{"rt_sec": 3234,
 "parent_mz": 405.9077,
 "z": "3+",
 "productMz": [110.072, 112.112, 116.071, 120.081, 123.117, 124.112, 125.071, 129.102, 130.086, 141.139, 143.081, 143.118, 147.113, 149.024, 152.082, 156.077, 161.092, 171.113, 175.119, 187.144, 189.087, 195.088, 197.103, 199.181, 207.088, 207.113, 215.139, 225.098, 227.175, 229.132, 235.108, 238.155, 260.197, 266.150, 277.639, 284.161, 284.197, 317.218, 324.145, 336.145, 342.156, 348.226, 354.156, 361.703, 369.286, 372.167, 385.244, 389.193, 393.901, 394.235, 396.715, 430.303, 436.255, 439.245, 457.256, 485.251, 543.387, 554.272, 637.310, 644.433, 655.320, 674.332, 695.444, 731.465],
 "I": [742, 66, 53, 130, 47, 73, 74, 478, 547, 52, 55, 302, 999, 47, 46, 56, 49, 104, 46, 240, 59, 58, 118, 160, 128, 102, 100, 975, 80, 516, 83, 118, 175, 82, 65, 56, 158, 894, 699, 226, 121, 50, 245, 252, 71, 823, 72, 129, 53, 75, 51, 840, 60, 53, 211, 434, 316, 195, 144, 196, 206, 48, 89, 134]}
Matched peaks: 147.113: y1; 260.197: y2; 317.218: y3; 430.303: y4; 543.387: y5; 644.433: y6; 731.465: y7; 225.098: b2; 372.167: b3; 485.251: b4; 129.102: y1-H2O; 130.086: y1-NH3; 207.088: b2-H2O; 354.156: b3-H2O; 554.272: b5-H2O; 277.639: b5-H2O++; 655.320: b6-H2O; 197.103: a2; 457.256: a4; 143.118: internal LG-CO; 161.092: internal ST-CO; 171.113: internal LG; 187.144: internal TL-CO; 189.087: internal ST; 199.181: internal LL-CO; 207.113: internal SF-CO; 215.139: internal TL; 227.175: internal LL; 235.108: internal SF; 284.197: internal LLG; 385.244: internal TLLG; 110.072: immonium H; 120.081: immonium F
First choice: HSFISTLLGIK (confidence 99%)
Modified residues: none; Elemental formula: C57H94N14O15; Monoisotopic mass: 1214.7023 Da; Precursor error: -0.9 ppm; Bond coverage: 9 of 10; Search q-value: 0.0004

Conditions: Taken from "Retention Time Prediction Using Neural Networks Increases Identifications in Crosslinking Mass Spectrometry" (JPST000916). The sample analysed here came from Escherichia coli. Sample conditions: strain: K-12 BW25113; material: cell lysate (soluble high molecular weight proteome); treatment: crosslinked with disuccinimidyl suberate; extract: SEC fractions pooled, SCX and hSAX fractionation; fraction: SCX 18, hSAX 10. Digestion was done with trypsin. Measurements were performed with Q Exactive as the instrument.